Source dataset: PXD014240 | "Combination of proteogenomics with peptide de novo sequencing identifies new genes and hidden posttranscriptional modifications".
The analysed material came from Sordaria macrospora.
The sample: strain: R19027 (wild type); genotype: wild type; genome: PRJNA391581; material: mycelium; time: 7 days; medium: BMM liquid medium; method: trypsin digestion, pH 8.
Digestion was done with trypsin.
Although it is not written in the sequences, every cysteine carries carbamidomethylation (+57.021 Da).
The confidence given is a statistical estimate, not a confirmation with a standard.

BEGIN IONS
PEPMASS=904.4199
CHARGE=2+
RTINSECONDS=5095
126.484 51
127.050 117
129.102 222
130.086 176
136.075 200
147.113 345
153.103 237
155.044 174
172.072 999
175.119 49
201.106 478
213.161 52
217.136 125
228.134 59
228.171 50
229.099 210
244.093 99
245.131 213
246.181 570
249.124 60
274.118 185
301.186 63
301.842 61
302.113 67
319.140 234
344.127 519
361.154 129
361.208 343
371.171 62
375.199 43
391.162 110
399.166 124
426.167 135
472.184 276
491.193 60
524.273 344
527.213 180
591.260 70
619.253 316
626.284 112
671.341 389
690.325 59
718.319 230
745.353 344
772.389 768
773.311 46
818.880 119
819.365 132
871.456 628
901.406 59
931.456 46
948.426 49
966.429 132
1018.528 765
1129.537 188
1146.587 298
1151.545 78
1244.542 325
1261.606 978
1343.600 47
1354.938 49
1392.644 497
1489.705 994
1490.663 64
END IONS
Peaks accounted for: 129.102 [y1-H2O], 130.086 [y1-NH3], 136.075 [immonium Y], 147.113 [y1], 155.044 [b2-NH3], 172.072 [b2], 201.106 [int PM-CO], 217.136 [int FP-CO], 228.171 [y2-H2O], 229.099 [int PM], 244.093 [int DQ], 245.131 [int FP], 246.181 [y2], 249.124 [int TF], 302.113 [b3-NH3], 319.140 [b3], 344.127 [int PMD], 361.208 [y3], 391.162 [int DQF], 399.166 [b4-NH3], 426.167 [int FYD], 472.184 [int PMDQ], 491.193 [int FPMD], 524.273 [y4], 527.213 [int TFYD], 619.253 [int PMDQF], 671.341 [y5], 718.319 [int PMDQFV], 745.353 [y12²⁺], 772.389 [y6], 818.880 [y13²⁺], 871.456 [y7], 1018.528 [y8], 1146.587 [y9], 1261.606 [y10], 1392.644 [y11], 1489.705 [y12]
Candidate peptides:
1) GNFPMDQFVTFYDVK (0.99)
Modifications: none | Elemental formula: C85H118N18O24S | Calculated monoisotopic mass: 1806.8287 Da | Mass error: -1.9 ppm | Intensity explained: 83% | Cleavages seen: 13 of 14 | Measured neutral mass: 1806.825 Da